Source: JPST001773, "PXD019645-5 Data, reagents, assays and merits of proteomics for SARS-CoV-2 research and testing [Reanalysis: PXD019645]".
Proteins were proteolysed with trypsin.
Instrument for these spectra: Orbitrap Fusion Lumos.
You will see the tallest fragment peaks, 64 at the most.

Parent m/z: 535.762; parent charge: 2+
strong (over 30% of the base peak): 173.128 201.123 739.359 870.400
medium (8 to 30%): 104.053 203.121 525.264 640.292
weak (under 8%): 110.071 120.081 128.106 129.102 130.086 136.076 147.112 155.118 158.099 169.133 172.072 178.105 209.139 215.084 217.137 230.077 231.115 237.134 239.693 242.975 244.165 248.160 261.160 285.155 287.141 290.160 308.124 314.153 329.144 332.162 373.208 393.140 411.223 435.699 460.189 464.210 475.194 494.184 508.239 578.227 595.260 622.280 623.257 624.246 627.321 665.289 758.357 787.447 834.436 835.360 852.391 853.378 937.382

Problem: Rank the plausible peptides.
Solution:
* SLMVDNYTK [0.99]

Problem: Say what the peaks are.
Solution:
| m/z | ion |
|---|---|
| 147.112 | y1 +K |
| 248.160 | y2 +T |
| 411.223 | y3 +Y |
| 525.264 | y4 +N |
| 640.292 | y5 +D |
| 739.359 | y6 +V |
| 870.400 | y7 +M |
| 435.699 | y7++ |
| 201.123 | b2 +SL |
| 332.162 | b3 +M |
| 129.102 | y1-H2O |
| 130.086 | y1-NH3 |
| 508.239 | y4-NH3 |
| 622.280 | y5-H2O |
| 852.391 | y7-H2O |
| 853.378 | y7-NH3 |
| 314.153 | b3-H2O |
| 173.128 | a2 |
| 203.121 | internal MV-CO |
| 230.077 | internal DN |
| 231.115 | internal MV |
| 329.144 | internal VDN |
| 393.140 | internal DNY |
| 494.184 | internal DNYT |
| 104.053 | Imm-M |
| 136.076 | Imm-Y |

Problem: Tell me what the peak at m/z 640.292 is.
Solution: It is y5 at m/z 640.292: the last 5 residues (DNYTK), charge 1+.